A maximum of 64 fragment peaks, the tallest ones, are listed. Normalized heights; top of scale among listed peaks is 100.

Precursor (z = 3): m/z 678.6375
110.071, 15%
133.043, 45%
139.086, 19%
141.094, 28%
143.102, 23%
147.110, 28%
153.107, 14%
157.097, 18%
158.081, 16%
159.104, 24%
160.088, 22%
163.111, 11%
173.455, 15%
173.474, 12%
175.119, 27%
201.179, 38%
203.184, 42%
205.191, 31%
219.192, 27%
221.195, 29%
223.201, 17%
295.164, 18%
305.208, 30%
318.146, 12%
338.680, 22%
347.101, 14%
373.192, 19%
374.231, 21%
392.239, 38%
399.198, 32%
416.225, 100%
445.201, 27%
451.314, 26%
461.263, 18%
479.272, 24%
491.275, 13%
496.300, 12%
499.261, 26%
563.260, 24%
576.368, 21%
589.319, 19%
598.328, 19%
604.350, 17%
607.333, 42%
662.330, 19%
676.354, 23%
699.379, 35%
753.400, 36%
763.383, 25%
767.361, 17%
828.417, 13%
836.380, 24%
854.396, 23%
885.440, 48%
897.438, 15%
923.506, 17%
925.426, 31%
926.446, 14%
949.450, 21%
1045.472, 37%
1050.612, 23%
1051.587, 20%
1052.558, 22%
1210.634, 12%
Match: (+304.21)-SSQC(+57.02)SAC(+57.02)GETVM(+15.99)PGSR, probability 99%
Mods: an iTRAQ 8-plex tag on the N-terminus, carbamidomethylation on C4, carbamidomethylation on C7 and oxidation on M12; Formula: C71[13C]7H132N25[15N]O31S3; Error: -0.6 ppm; Matched intensity: 50%; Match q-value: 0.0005; Neutral mass: 2032.891 Da
Peaks accounted for:
133.043,C(cam) immonium
160.088,y3(2+)
175.119,y1
347.101,internal C(+57.02)GE
373.192,y7-H2O(2+)
392.239,b1
399.198,y4-NH3
416.225,y4
461.263,b2-H2O
479.272,b2
499.261,y5-CH4SO
563.260,y5
589.319,b3-H2O
598.328,y6-CH4SO
607.333,b3
662.330,y6
699.379,y7-CH4SO
763.383,y7
767.361,b4
828.417,y8-CH4SO
836.380,b5-H2O
854.396,b5
885.440,y9-CH4SO
897.438,a6
925.426,b6
949.450,y9
1045.472,y10-CH4SO

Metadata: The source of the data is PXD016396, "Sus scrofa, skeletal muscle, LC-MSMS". Origin (species): Sus scrofa domesticus. Recorded for this sample: run type: fraction series; strain: Duroc x Landrace x Large White crossbred; material: longissimus dorsi skeletal muscle; multiplexed diets: control (1.31% lysine), lysine deficiency (0.83% lysine), lysine rescue, pooled reference; fraction: 10. The peptides come from proteins digested with trypsin. Setup: Orbitrap Fusion, HCD.